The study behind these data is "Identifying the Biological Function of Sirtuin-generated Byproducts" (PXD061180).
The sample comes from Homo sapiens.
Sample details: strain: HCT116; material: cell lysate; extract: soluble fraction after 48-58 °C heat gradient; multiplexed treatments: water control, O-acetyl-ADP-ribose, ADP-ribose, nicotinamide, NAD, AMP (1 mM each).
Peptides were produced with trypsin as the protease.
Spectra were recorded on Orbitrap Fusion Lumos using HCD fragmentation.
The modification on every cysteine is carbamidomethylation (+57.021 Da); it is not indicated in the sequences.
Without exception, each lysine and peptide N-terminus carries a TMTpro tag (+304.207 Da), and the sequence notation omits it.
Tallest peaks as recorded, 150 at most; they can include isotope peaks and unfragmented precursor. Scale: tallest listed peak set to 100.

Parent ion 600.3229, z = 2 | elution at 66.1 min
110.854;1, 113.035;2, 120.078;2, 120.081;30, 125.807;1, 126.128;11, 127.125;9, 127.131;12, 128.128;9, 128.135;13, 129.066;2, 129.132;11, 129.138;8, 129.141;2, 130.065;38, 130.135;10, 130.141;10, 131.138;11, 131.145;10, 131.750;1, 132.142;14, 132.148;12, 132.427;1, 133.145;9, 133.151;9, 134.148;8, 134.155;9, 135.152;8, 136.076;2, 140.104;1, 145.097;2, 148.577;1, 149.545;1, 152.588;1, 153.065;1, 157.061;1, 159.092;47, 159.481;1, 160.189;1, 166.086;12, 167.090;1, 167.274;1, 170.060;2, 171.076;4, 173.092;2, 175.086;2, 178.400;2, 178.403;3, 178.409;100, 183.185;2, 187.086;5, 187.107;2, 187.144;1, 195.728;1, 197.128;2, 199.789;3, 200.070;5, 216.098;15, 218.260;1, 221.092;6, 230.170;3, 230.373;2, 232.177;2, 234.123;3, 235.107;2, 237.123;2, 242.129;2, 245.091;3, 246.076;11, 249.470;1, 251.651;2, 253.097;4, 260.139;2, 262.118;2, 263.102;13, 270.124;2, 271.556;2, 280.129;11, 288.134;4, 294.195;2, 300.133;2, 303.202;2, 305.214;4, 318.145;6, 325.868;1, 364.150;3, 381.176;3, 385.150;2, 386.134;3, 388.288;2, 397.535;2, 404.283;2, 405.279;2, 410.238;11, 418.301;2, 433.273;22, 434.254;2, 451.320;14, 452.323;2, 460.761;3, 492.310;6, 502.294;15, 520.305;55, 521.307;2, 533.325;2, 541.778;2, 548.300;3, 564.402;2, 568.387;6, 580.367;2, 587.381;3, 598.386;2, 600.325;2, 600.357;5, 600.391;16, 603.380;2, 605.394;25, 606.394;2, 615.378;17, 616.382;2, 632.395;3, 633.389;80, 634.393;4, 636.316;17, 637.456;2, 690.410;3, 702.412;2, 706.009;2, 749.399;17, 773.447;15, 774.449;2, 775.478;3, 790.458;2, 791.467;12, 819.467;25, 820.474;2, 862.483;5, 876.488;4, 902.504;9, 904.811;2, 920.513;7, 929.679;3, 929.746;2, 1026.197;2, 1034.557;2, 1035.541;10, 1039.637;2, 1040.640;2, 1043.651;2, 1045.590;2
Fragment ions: 166.09: y1+ +F, 280.13: y2+ +N, 381.18: y3+ +T, 433.27: b1+ +Q, 520.31: b2+ +S, 633.39: b3+ +I, 819.47: b4+ +W, 920.51: b5+ +T, 1034.56: b6+ +N, 262.12: y2-H2O+, 263.10: y2-NH3+, 364.15: y3-NH3+, 502.29: b2-H2O+, 615.38: b3-H2O+, 902.50: b5-H2O+, 405.28: a1+, 492.31: a2+, 605.39: a3+, 600.33: precursor++, 216.10: internal TN, 260.14: internal WT-CO, 270.12: internal WT-H2O, 288.13: internal WT, 120.08: imm. F, 159.09: imm. W, 305.21: whole tag, 126.13: reporter, 127.13: reporter, 127.13: reporter, 128.13: reporter, 128.14: reporter, 129.13: reporter, 129.14: reporter, 129.14: reporter, 130.14: reporter, 130.14: reporter, 131.14: reporter, 131.15: reporter, 132.14: reporter, 132.15: reporter, 133.15: reporter, 133.15: reporter, 134.15: reporter, 134.16: reporter, 135.15: reporter, 167.09: y1+ 13C, 521.31: b2+ 13C, 606.39: a3+ 13C, 616.38: b3-H2O+ 13C, 634.39: b3+ 13C, 820.47: b4+ 13C
Top hit: QSIWTNF (prob. 99%)
Modifications: only the fixed ones
Elemental formula: C50[13C]7H83N11[15N]2O15
Theoretical neutral mass: 1198.6307 Da
Protein's organism: Homo sapiens
Order not shown by the fragments: none